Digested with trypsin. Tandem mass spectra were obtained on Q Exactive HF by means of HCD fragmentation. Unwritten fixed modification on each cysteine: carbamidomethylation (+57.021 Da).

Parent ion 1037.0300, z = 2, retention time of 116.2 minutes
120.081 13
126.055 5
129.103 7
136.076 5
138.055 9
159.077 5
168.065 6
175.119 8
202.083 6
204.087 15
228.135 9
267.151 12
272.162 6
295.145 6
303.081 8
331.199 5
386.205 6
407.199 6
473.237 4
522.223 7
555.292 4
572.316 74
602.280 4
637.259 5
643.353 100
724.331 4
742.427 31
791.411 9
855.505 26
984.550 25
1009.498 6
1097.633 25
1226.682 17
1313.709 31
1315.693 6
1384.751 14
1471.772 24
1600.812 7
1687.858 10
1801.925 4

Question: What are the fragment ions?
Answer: 175.119: y1 +R | 572.316: y5 | 643.353: y6 +A | 742.427: y7 +V | 855.505: y8 +L | 984.550: y9 +E | 1097.633: y10 +L | 1226.682: y11 +E | 1313.709: y12 +S | 1384.751: y13 +A | 1471.772: y14 +S | 1600.812: y15 +E | 1687.858: y16 +S | 159.077: b2 +SA | 272.162: b3 +L | 386.205: b4 +N | 473.237: b5 +S | 602.280: b6 +E | 555.292: y5-NH3 | 202.083: internal-NS | 228.135: internal-LN

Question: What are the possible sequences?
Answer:
1) SALNSESASELELVAPTQAR (confident)

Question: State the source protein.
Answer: PEX5-related protein (PEX5L, Q8IYB4), residues 225 to 244.

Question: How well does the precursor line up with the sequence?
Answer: The computed m/z is 1037.0266; the error is therefore +3.3 ppm.